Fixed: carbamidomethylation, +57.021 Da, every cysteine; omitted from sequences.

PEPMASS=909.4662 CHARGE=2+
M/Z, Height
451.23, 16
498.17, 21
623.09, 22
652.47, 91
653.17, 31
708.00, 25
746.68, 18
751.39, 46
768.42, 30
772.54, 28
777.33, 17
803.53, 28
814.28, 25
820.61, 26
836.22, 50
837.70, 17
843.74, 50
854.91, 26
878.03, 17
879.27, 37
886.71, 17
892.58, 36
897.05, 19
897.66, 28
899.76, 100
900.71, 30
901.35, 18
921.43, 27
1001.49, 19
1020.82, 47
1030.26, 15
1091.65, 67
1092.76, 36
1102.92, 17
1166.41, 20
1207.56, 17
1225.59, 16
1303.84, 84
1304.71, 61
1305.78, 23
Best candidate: GSIQEPDAVGIVGPHGQ[Deamidated]R, probability 0.80 / another sequence or form, probability 0.20
Fragment assignments: 498.17 = y4 or b5-NH3; 652.47 = y6; 751.39 = y7; 837.70 = y16++; 897.66 = b9; 921.43 = y9; 1020.82 = y10; 1091.65 = y11; 1092.76 = y11 iso1; 1303.84 = y13; 1304.71 = y13 iso1

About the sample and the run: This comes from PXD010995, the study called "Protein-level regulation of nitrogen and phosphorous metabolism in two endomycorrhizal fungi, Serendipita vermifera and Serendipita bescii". The specimen is from Serendipita vermifera MAFF 305830. Sample conditions: method: 2D LC-MS/MS, LTQ Orbitrap. Protease used: trypsin. Low-resolution MS/MS; allow 0.5 m/z on fragment masses.